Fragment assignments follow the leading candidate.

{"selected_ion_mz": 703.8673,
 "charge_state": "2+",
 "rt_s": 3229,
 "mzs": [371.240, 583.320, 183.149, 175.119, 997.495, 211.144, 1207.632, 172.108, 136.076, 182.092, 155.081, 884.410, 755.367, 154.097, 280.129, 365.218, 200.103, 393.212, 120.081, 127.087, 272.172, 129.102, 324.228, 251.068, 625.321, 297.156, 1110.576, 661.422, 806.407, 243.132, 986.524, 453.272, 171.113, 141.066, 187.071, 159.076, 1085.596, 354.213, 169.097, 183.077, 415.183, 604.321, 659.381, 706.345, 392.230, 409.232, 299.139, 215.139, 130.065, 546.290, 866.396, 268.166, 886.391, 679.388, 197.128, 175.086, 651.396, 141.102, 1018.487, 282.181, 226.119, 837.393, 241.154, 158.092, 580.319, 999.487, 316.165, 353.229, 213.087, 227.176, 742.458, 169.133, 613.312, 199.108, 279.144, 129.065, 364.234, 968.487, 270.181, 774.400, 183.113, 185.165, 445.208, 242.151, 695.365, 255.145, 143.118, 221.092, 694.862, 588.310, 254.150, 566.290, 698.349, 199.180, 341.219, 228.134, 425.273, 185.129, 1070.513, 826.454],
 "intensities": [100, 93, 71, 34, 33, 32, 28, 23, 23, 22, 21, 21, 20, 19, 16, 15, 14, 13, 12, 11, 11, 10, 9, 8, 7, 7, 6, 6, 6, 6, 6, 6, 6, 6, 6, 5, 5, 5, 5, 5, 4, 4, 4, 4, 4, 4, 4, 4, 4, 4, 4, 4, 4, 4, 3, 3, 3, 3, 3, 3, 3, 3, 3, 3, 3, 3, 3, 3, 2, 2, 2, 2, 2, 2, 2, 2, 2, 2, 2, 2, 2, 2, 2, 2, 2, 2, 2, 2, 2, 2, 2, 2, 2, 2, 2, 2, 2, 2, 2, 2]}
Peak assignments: [(141.10, "int. AP-CO"), (158.09, "y1-NH3"), (159.08, "int. EG-CO"), (169.10, "int. AP"), (169.13, "int. PV-CO"), (172.11, "a2"), (175.12, "y1"), (182.09, "b2-H2O"), (183.08, "b2-NH3"), (183.15, "int. PI-CO"), (187.07, "int. EG"), (197.13, "int. PV"), (199.18, "int. IL-CO"), (200.10, "b2"), (211.14, "int. PI"), (213.09, "int. DP"), (215.14, "int. LE-CO"), (227.18, "int. IL"), (243.13, "int. LE"), (279.14, "b3-H2O"), (280.13, "b3-NH3"), (282.18, "int. API"), (297.16, "b3"), (324.23, "int. PIL"), (353.23, "y3-H2O"), (354.21, "y3-NH3"), (371.24, "y3"), (392.23, "b4-H2O"), (393.21, "b4-NH3"), (415.18, "int. LEGD"), (453.27, "int. PILE"), (566.29, "y5-NH3"), (583.32, "y5"), (604.32, "y11^2+"), (625.32, "int. PILEGD"), (694.86, "p-H2O^2+"), (695.37, "p-H2O^2+ isotope"), (698.35, "y6"), (755.37, "y7"), (806.41, "b8-H2O"), (866.40, "y8-H2O"), (884.41, "y8"), (997.50, "y9"), (1018.49, "b10-H2O"), (1110.58, "y10"), (1207.63, "y11")]
Sequence: QAPILEGDPDPVR
Estimated confidence: 99%
Monoisotopic mass: 1405.7201 Da
Precursor error: -0.1 ppm
Bonds covered: 9 of 12
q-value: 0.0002

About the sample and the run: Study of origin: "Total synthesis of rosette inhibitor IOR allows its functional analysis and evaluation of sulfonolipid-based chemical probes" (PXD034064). Digestion protease: trypsin.